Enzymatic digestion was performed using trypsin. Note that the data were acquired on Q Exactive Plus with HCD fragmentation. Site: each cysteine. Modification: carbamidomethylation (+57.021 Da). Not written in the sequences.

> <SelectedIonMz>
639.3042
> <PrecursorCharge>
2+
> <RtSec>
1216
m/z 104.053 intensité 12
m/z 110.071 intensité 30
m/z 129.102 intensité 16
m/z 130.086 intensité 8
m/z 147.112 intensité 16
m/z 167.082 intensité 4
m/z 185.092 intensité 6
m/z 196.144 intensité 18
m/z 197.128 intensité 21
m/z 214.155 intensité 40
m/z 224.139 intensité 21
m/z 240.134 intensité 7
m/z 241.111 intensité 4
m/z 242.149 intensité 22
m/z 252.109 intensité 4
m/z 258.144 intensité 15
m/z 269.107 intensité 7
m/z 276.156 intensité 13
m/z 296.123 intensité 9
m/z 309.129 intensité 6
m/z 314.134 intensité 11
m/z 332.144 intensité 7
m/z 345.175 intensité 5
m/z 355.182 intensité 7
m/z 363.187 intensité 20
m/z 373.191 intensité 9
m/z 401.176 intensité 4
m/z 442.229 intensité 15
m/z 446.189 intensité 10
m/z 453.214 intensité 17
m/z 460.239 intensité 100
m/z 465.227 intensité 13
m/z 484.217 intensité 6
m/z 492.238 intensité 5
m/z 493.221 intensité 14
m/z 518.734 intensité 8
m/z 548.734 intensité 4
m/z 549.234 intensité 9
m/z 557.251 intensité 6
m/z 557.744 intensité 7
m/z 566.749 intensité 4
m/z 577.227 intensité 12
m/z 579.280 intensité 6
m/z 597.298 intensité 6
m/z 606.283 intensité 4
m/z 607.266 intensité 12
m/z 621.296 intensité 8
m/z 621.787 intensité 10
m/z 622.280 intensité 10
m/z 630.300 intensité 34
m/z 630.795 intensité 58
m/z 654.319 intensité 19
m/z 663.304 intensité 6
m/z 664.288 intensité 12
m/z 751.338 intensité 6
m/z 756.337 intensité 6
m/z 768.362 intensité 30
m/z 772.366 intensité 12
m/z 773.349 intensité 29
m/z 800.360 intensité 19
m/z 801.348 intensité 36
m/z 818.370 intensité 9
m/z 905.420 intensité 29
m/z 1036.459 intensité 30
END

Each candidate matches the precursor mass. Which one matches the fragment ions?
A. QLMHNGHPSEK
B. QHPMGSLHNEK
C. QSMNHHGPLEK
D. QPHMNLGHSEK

Answer: A
Matched b and y ion counts: 14 for A, 2 for B, 2 for C and 3 for D.

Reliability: high
Fragment matches: immonium M = 104.053 | immonium H = 110.071 | y1-H2O = 129.102 | y1-NH3 = 130.086 | y1 = 147.112 | int(PS-H2O) = 167.082 | int(PS) = 185.092 | a2 = 214.155 | b2-H2O = 224.139 | int(MH-CO) = 241.111 | b2 = 242.149 | int(HN) = 252.109 | y2-H2O = 258.144 | int(MH) = 269.107 | y2 = 276.156 | int(PSE-H2O) = 296.123 | int(HNG) = 309.129 | int(PSE) = 314.134 | y3-H2O = 345.175 | b3-H2O = 355.182 | y3 = 363.187 | b3 = 373.191 | b7-NH3²⁺ = 401.176 | y4-H2O = 442.229 | int(HNGH) = 446.189 | y8²⁺ = 453.214 | y4 = 460.239 | b4-H2O = 492.238 | b4-NH3 = 493.221 | y9²⁺ = 518.734 | b10-H2O²⁺ = 557.251 | b10-NH3²⁺ = 557.744 | y5 = 597.298 | b5-H2O = 606.283 | b5-NH3 = 607.266 | precursor-H2O²⁺ = 630.300 | precursor-NH3²⁺ = 630.795 | y6 = 654.319 | b6-H2O = 663.304 | b6-NH3 = 664.288 | y7-NH3 = 751.338 | y7 = 768.362 | b7-H2O = 800.360 | b7-NH3 = 801.348 | b7 = 818.370 | y8 = 905.420 | y9 = 1036.459